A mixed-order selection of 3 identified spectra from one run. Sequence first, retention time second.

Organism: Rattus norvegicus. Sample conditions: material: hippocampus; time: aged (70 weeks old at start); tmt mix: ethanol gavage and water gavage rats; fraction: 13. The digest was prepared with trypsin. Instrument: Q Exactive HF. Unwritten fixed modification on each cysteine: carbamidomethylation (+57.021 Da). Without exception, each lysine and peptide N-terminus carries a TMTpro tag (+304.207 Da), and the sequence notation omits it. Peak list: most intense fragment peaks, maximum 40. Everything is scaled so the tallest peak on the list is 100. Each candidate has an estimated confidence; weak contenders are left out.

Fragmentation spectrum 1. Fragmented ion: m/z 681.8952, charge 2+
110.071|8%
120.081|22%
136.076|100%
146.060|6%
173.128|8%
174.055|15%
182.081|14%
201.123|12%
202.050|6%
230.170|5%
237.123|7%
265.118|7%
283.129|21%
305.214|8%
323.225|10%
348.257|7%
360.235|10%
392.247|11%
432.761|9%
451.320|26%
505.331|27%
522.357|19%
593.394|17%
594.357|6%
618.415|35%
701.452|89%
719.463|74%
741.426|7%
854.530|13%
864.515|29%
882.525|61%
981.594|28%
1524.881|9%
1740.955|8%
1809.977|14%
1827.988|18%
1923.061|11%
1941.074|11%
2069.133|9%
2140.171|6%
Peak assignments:
m/z 182.081: y1
m/z 283.129: y2
m/z 392.247: b1
m/z 505.331: b2
m/z 618.415: b3
m/z 719.463: b4
m/z 882.525: b5
m/z 981.594: b6
m/z 265.118: y2-H2O
m/z 701.452: b4-H2O
m/z 864.515: b5-H2O
m/z 854.530: a5
m/z 173.128: VT-CO internal
m/z 201.123: VT internal
m/z 136.076: immonium Y
m/z 305.214: tag ion
Proposed sequence: SIITYVVTY [high, 99%]
RT (min): 97.9

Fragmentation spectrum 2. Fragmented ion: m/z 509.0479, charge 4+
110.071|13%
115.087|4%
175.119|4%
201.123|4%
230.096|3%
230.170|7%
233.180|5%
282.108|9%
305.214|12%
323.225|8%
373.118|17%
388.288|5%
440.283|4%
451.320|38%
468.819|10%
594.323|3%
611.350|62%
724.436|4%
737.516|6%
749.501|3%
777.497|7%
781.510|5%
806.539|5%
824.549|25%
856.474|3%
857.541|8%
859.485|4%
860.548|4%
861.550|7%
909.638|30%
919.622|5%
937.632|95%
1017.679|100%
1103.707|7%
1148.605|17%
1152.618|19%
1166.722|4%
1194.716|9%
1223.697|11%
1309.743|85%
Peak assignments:
m/z 451.320: y1
m/z 611.350: y2
m/z 724.436: y3
m/z 737.516: b1
m/z 824.549: b2
m/z 937.632: b3
m/z 1194.716: b5
m/z 1309.743: b6
m/z 594.323: y2-NH3
m/z 806.539: b2-H2O
m/z 919.622: b3-H2O
m/z 909.638: a3
m/z 1166.722: a5
m/z 201.123: SL internal
m/z 373.118: PCD internal
m/z 305.214: tag ion
Proposed sequence: KSLPCDICK [high, 99%]
RT (min): 49.1

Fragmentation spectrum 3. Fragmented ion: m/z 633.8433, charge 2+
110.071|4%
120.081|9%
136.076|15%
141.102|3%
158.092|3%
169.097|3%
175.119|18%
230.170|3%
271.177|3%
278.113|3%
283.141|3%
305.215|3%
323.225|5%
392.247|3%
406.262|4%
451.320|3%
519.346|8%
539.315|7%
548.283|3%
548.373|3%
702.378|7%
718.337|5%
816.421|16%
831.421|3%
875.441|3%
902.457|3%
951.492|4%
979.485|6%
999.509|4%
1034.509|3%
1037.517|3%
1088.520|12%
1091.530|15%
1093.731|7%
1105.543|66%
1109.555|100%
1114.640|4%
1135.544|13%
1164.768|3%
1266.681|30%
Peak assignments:
m/z 175.119: y1
m/z 875.441: y6
m/z 392.247: b1
m/z 539.315: b2
m/z 702.378: b3
m/z 816.421: b4
m/z 979.485: b5
m/z 158.092: y1-NH3
m/z 271.177: y2-NH3
m/z 548.283: y4-NH3
m/z 951.492: a5
m/z 1266.681: parent
m/z 120.081: immonium F
m/z 136.076: immonium Y
m/z 305.215: tag ion
Proposed sequence: SFYNYLR [high, 99%]
RT (min): 63.2